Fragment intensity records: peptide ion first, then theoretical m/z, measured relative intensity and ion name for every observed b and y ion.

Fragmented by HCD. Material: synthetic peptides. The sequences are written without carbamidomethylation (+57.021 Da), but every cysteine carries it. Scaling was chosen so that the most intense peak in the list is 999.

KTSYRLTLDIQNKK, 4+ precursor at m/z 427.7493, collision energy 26
147.113 136 y1
230.150 17 b2
259.158 52 y4++
275.208 49 y2
315.700 847 y5++
373.214 42 y6++
375.219 18 b6++
389.251 296 y3
425.743 114 b7++
429.756 28 y7++
480.280 21 y8++
482.285 143 b8++
493.616 255 y12+++
517.309 313 y4
521.295 107 b13+++
527.298 999 y13+++
536.822 14 y9++
539.798 871 b9++
596.340 131 b10++
614.872 17 y10++
630.393 60 y5
660.370 17 b11++
696.404 85 y11++
739.920 69 y12++
745.420 98 y6
858.504 22 y7
1078.589 14 b9

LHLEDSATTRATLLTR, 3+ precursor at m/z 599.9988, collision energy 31
175.119 32 y1
247.142 4 b4++
251.150 332 b2
364.234 66 b3
493.277 11 b4
502.335 5 y4
552.330 5 y10++
595.846 169 y11++
603.382 6 y5
608.304 4 b5
653.360 84 y12++
674.420 13 y6
705.373 12 b13++
717.881 337 y13++
774.423 999 y14++
842.952 30 y15++

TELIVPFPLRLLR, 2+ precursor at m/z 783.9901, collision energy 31
175.119 575 y1
231.098 378 b2
344.182 999 b3
457.266 540 b4
506.327 419 y8++
555.861 246 y9++
612.403 53 y10++
668.945 899 y11++
1011.646 892 y8
1110.715 197 y9
1392.861 260 b12

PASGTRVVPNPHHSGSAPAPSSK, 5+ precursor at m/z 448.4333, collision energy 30
147.113 121 y1
169.097 258 b2
209.618 211 y4++
234.145 112 y2
293.663 490 y6++
321.177 145 y3
335.188 68 b7++
384.722 74 b8++
418.230 999 y4
450.906 94 b13+++
479.916 91 b14+++
489.267 267 y5
527.934 563 b16+++
551.613 493 b17+++
586.320 442 y6
675.855 86 b13++
791.398 77 b16++
826.916 125 b17++

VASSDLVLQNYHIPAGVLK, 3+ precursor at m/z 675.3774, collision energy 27
147.113 60 y1
171.113 638 b2
244.166 9 y5++
258.145 108 b3
260.197 94 y2
345.177 10 b4
359.265 9 y3
416.287 24 y4
417.763 17 y8++
460.204 59 b5
487.324 10 y5
499.295 8 y9++
556.317 50 y10++
573.288 68 b6
584.377 430 y6
620.346 105 y11++
672.356 23 b7
676.888 515 y12++
697.461 85 y7
720.878 4 b13++
726.422 436 y13++
769.404 31 b14++
782.964 232 y14++
785.440 5 b8
833.433 6 b16++
834.520 84 y8
840.478 241 y15++
883.994 253 y16++
913.499 6 b9
927.510 999 y17++
963.028 316 y18++
997.583 42 y9
1111.626 60 y10
1239.684 57 y11
1352.769 61 y12
1451.837 11 y13

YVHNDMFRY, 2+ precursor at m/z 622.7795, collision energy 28
182.081 49 y1
263.139 30 b2
338.182 16 y2
400.198 120 b3
485.251 19 y3
491.714 999 y7++
514.241 15 b4
532.243 40 b8++
541.248 164 y8++
616.291 83 y4
629.268 23 b5
731.318 93 y5
845.361 330 y6
907.377 6 b7
982.420 232 y7
1063.478 15 b8
1081.488 10 y8

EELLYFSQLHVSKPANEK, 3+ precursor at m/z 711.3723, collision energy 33
147.113 257 y1
259.092 843 b2
276.155 68 y2
372.177 391 b3
390.198 65 y3
505.275 177 y9++
558.288 660 y5
669.362 437 y12++
686.383 51 y6
742.896 589 y13++
773.415 397 y7
824.428 999 y14++
872.484 310 y8
880.970 413 y15++
937.512 149 y16++
1009.543 347 y9
1122.627 150 y10

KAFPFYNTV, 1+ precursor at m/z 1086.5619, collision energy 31
219.134 61 y2
333.177 35 y3
347.208 229 b3
444.261 96 b4
496.240 71 y4
591.329 278 b5
643.309 37 y5
740.361 999 y6
754.392 425 b6
868.435 177 b7
887.430 426 y7
969.483 148 b8